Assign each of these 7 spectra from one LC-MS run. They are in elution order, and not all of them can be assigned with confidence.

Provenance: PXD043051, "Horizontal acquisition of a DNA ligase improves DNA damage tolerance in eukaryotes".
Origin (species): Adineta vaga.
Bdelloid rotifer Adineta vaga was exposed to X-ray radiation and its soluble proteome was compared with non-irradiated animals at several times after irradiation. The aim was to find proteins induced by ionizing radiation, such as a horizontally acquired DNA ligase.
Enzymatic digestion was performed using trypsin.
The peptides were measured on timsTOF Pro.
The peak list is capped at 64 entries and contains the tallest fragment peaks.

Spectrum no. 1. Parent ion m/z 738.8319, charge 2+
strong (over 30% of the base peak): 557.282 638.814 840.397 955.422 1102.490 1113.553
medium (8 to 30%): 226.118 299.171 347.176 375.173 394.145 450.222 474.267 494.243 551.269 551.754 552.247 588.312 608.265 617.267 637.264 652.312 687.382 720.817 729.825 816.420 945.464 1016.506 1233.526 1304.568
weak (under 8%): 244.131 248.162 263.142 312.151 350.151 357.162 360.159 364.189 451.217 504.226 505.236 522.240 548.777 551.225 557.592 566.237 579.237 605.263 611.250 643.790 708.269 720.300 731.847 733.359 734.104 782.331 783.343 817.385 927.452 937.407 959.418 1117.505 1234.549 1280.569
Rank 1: unassigned

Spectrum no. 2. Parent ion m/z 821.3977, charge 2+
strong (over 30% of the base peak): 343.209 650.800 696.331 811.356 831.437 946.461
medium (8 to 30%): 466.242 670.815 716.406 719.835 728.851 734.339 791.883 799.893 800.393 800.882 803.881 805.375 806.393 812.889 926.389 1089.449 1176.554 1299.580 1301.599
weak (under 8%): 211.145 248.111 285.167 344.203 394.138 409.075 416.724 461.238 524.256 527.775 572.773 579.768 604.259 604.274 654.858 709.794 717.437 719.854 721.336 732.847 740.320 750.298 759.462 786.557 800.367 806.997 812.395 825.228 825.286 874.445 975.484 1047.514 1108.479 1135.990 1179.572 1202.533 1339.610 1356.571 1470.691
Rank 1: no reliable match

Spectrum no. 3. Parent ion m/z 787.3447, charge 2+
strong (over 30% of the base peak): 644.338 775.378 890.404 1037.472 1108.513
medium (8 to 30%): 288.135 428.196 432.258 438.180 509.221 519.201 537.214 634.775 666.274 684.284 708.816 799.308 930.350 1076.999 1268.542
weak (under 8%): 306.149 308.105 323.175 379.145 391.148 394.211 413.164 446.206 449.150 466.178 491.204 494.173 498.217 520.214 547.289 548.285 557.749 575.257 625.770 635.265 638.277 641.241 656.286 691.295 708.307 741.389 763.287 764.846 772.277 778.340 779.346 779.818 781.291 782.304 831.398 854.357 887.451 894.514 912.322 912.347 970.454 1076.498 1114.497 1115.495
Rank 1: GTFC(+57.02)AFDMTN(-17.03)ASIR
Assignment confidence: medium
Identified fragments: b3-H2O+ 288.14; b3+ 306.15; int(FC(+57.02)) 308.11; int(FC(+57.02)A) 379.15; a4+ 438.18; b4+ 466.18; int(C(+57.02)AFD) 494.17; a5+ 509.22; b5-H2O+ 519.20; b5+ 537.21; y11-H2O++ 625.77; y11++ 634.78; y6+ 644.34; a6+ 656.29; b6-H2O+ 666.27; b6+ 684.28; y12++ 708.31; y7+ 775.38; parent-H2O++ 778.34; b7-H2O+ 781.29; b7+ 799.31; y8+ 890.40; b8-H2O+ 912.35; b8+ 930.35; y9+ 1037.47; y10+ 1108.51; y11+ 1268.54

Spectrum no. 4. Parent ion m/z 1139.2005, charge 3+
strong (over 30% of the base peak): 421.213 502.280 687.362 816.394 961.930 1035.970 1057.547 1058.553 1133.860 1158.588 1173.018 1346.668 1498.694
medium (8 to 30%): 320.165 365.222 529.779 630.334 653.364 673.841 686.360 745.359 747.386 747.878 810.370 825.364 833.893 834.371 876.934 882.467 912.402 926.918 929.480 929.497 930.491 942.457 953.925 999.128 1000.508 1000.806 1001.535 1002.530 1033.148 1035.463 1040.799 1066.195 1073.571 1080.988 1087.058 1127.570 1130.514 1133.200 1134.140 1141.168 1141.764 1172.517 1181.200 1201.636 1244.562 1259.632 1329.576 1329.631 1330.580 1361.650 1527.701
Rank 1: no peptide assigned

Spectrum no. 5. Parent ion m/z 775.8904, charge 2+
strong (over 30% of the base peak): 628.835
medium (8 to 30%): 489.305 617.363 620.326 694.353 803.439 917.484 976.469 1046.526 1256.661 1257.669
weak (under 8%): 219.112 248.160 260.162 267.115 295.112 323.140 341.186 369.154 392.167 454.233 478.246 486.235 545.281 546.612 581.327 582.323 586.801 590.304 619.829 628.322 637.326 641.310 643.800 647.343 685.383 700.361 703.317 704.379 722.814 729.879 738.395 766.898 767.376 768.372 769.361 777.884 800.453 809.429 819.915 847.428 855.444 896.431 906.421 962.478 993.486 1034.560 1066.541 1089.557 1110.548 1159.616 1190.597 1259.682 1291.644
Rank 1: not identified

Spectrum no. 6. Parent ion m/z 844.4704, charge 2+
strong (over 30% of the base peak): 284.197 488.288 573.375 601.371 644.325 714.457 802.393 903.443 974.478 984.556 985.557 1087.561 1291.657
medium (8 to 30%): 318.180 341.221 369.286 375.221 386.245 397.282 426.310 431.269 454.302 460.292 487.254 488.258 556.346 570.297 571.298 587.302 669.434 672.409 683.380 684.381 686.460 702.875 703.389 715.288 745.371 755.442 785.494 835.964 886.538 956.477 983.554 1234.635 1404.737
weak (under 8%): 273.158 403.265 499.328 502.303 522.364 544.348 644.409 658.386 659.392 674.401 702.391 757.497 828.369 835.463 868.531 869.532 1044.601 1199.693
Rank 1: LGILGFLATGTGPN(+0.98)DIK
Assignment confidence: high
Identified fragments: b3+ 284.20; int(LGF) 318.18; int(GILG) 341.22; a4+ 369.29; y3+ 375.22; b4+ 397.28; a5+ 426.31; int(ILGF) 431.27; b5+ 454.30; a6+ 573.38; y5+ 587.30; b6+ 601.37; y6+ 644.33; a7+ 686.46; y14++ 702.88; b7+ 714.46; y7+ 745.37; a8+ 757.50; b8+ 785.49; y8+ 802.39; parent-H2O++ 835.46; parent-NH3++ 835.96; b9-H2O+ 868.53; b9+ 886.54; y9+ 903.44; y10-H2O+ 956.48; y10+ 974.48; b11+ 1044.60; y11+ 1087.56; y12+ 1234.64; y13+ 1291.66; y14+ 1404.74

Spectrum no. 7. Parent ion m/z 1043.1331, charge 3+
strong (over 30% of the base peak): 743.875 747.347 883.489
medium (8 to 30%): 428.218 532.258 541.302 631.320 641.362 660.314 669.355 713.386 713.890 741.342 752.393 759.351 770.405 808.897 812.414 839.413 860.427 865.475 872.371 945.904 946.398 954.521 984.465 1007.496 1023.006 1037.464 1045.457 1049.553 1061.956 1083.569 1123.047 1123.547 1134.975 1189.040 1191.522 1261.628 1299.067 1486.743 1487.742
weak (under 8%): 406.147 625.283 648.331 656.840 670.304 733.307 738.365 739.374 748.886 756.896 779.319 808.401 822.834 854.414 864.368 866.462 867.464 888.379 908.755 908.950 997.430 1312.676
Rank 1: C(+39.99)YVMTIHDLGC(+57.02)SHSIFTEFVSQPEMR
Assignment confidence: low
Identified fragments: b3+ 406.15; y4+ 532.26; y5+ 660.31; b6-H2O+ 733.31; y6+ 747.35; b13++ 779.32; b14++ 822.83; y14++ 854.41; b7+ 888.38; parent-NH3+++ 1037.46; y20++ 1189.04